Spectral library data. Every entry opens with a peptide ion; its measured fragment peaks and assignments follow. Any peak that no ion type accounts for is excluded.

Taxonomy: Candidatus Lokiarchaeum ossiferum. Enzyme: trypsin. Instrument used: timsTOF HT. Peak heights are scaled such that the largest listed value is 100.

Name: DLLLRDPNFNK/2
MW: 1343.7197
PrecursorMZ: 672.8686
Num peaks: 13
314.212 9 a3
493.750 14 y8-NH3++
558.811 32 y9++
599.812 13 b10++
615.352 15 y10++
619.319 86 y5
663.860 11 prec-H2O++
664.348 18 prec-NH3++
726.413 100 b6
937.524 15 b8
1003.542 10 y8
1056.582 9 a9
1084.583 24 b9
ID confidence: very strong, 99%

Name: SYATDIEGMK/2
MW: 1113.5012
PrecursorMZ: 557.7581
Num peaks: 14
223.106 20 a2
251.107 6 b2
322.136 3 b3
405.173 4 b4-H2O
423.711 3 y8-H2O++
464.212 3 y4
514.240 3 y9++
520.198 3 b5-H2O
548.753 4 prec-H2O++
692.323 8 y6
775.378 2 y7-H2O
793.375 46 y7
846.388 3 y8-H2O
864.413 100 y8
ID confidence: very strong, 98%

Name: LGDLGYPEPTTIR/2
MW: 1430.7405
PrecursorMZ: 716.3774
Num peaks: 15
286.139 11 b3
399.219 3 b4
456.242 3 b5
517.262 2 y9++
587.348 13 y5
591.315 15 a6
601.297 2 b6-H2O
619.310 25 b6
622.324 2 y11-H2O++
631.323 2 y11++
707.875 2 prec-NH3++
813.447 100 y7
976.512 12 y8
1033.533 21 y9
1043.506 2 b10
ID confidence: very strong, 99%

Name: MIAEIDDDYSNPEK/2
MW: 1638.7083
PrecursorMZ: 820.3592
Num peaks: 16
217.138 62 a2
427.200 17 b4-H2O
445.215 30 b4
574.278 44 y5
589.758 28 y10-NH3++
689.296 25 y12-H2O++
698.294 57 y12++
811.842 17 prec-NH3++
812.336 22 prec-NH3++ isotope
852.372 49 y7
967.385 25 y8
1082.432 100 y9
1153.474 19 b10
1195.525 25 y10
1324.544 29 y11
1395.584 30 y12
ID confidence: very strong, 99%

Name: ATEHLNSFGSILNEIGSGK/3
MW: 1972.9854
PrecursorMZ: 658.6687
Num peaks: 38
291.163 4 y3
348.187 20 y4
439.191 5 b4
461.271 27 y5
479.223 9 b9++
513.734 8 b10-H2O++
522.740 9 b10++
528.789 5 y11-H2O++
570.277 13 b11-H2O++
570.777 23 b11-NH3++
579.281 10 b11++
590.313 25 y6
626.818 5 b12-H2O++
635.833 6 b12++
652.665 17 prec-H2O+++
666.320 12 b6
686.348 5 y7-H2O
704.358 100 y7
735.336 5 b7-H2O
748.866 3 b14-NH3++
753.345 7 b7
799.437 5 y8-H2O
800.413 6 y8-NH3
817.442 94 y8
828.412 6 y16-NH3++
882.412 7 b8-H2O
900.418 6 b8
930.534 11 y9
957.448 9 b9
1026.465 26 b10-H2O
1027.446 5 b10-NH3
1044.471 29 b10
1074.590 7 y11
1139.551 4 b11-H2O
1140.539 9 b11-NH3
1157.564 5 b11
1270.640 4 b12
1271.650 5 b12 isotope
ID confidence: very strong, 99%

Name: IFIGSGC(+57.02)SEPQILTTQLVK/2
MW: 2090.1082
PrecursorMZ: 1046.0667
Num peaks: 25
246.182 15 y2
261.158 33 b2
374.239 16 b3
405.210 21 FIGS internal
431.268 27 b4
490.302 12 a5
500.282 14 b5-H2O
518.292 23 b5
689.425 17 y6
735.339 15 b7
802.511 92 y7
822.375 12 b8
850.921 16 y16-NH3++
859.440 82 y16++
906.991 16 y17-H2O++
915.585 20 y8
915.987 100 y17++
951.434 96 b9
980.519 23 y18-H2O++
1030.456 16 b10-H2O
1037.073 15 prec-H2O++
1037.549 16 prec-NH3++
1140.701 77 y10
1269.747 14 y11
1356.761 23 y12
ID confidence: very strong, 99%